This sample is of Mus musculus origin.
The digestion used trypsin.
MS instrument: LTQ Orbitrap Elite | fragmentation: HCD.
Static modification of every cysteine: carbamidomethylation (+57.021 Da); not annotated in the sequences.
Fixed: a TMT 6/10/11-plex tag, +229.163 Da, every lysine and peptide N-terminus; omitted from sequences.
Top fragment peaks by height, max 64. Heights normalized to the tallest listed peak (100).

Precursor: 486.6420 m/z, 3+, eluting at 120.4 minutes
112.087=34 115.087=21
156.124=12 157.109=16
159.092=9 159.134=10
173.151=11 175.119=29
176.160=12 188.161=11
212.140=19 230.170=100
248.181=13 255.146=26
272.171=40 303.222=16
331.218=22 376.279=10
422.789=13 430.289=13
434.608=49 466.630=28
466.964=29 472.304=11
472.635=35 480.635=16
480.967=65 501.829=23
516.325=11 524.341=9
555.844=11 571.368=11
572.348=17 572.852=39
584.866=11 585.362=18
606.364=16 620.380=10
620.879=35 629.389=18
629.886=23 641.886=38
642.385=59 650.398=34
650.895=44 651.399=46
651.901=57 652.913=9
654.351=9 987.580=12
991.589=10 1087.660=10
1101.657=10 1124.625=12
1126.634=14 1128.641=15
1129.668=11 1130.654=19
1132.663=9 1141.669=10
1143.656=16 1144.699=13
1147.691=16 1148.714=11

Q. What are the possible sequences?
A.
  TVKGWRPR (0.98)

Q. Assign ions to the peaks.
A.
ion	m/z
immonium R-NH3	112.087
y1-H2O	157.109
immonium W	159.092
y1	175.119
cleaved tag	230.170
y2-NH3	255.146
y2	272.171
a1	303.222
b1	331.218
b4^2	422.789
b2	430.289
p-H2O^3	480.635
p-NH3^3	480.967
y7-NH3^2	555.844
b6-H2O^2	584.866
b6-NH3^2	585.362
y5-NH3	654.351

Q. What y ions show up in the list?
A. y1 and y2.

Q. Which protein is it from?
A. U1 small nuclear ribonucleoprotein 70 kDa (Snrnp70, Q62376), residues 183 to 190.

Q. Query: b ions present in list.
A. b1, b2 and b4.

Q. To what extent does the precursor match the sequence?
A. We calculate m/z 486.6417, so the error is +0.6 ppm.